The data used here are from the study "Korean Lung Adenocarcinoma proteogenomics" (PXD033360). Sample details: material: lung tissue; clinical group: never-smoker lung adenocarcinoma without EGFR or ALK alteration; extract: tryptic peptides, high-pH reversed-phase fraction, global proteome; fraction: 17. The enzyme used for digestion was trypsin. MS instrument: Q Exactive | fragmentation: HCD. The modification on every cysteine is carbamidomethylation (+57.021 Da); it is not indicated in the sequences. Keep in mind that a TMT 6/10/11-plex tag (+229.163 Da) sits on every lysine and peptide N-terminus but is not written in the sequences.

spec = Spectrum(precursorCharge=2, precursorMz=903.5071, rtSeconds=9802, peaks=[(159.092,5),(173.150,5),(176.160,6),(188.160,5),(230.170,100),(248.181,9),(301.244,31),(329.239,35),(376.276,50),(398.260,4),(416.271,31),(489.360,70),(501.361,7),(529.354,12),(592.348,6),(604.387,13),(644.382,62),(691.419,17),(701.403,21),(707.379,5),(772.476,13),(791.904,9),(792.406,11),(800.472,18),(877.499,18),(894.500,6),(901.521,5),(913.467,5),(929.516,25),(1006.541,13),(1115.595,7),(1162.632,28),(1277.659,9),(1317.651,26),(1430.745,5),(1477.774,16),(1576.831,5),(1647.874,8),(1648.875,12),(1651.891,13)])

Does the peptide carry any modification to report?
Nope.

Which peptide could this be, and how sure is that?
VSIDGVEWSDIK, probability 0.99

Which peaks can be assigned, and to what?
y1 = 376.276 | y2 = 489.360 | y3 = 604.387 | y4 = 691.419 | y5 = 877.499 | y6 = 1006.541 | y8 = 1162.632 | y9 = 1277.659 | y11 = 1477.774 | b1 = 329.239 | b2 = 416.271 | b3 = 529.354 | b4 = 644.382 | b5 = 701.403 | b6 = 800.472 | b7 = 929.516 | b8 = 1115.595 | b10 = 1317.651 | b11 = 1430.745 | b2-H2O = 398.260 | a1 = 301.244 | a3 = 501.361 | a6 = 772.476 | a7 = 901.521 | precursor-H2O^2+ = 894.500 | immonium W = 159.092 | cleaved tag = 230.170

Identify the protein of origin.
Phosphofurin acidic cluster sorting protein 1 (PACS1, Q6VY07), residues 926 to 937.

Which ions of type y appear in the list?
y1, y2, y3, y4, y5, y6, y8, y9 and y11.

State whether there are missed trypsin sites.
No, none.